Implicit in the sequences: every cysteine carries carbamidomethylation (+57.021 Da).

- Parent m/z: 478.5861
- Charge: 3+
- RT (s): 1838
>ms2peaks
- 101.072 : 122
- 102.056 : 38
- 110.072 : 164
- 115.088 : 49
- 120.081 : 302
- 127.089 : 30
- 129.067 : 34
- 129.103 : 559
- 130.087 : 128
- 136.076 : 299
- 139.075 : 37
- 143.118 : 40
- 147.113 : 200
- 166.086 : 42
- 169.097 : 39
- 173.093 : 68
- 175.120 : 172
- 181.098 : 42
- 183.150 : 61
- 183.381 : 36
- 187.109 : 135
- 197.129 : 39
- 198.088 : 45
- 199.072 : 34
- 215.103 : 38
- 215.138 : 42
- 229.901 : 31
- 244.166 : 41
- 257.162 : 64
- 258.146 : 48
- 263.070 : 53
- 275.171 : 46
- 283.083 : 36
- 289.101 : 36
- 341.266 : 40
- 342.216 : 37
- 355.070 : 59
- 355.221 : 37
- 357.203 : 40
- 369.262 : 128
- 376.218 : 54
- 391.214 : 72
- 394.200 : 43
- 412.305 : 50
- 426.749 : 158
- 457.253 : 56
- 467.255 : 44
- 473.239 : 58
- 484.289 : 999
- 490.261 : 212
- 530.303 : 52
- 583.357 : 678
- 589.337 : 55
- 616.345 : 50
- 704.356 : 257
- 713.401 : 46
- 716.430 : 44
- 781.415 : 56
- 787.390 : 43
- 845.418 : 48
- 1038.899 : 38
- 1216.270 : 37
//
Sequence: RLVDVM[Oxidation]DVNTQK
Match confidence: high, 99%
Formula: C59H104N18O21S
Theoretical neutral mass: 1432.7344 Da
Protein's organism: Homo sapiens
Neutral mass: 1432.736 Da
Order taken from the database: R1-V3
Ion assignments: 101.072 -> imm(Q), 127.089 -> b2-NH3(2+), 129.103 -> y1-H2O, 130.087 -> y1-NH3, 147.113 -> y1, 187.109 -> int(VD-CO), 215.103 -> int(VD), 257.162 -> y2-H2O, 258.146 -> y2-NH3, 263.070 -> int(M[Oxidation]D), 275.171 -> y2, 341.266 -> a3, 369.262 -> b3, 376.218 -> y3, 457.253 -> precursor-CH4SO(3+), 467.255 -> b4-NH3, 473.239 -> y4-NH3, 484.289 -> b4, 490.261 -> y4, 583.357 -> b5, 589.337 -> y5, 704.356 -> y6, 787.390 -> y7-CH4SO, 845.418 -> b7

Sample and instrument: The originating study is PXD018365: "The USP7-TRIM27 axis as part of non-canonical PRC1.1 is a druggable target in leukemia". The sample originates from Homo sapiens. The sample: strain: K562; genotype: expressing GFP-RING1B; treatment: vehicle (DMSO); extract: GFP-Trap pull-down. enzyme=trypsin. Fragmentation by HCD; spectra measured on Q Exactive.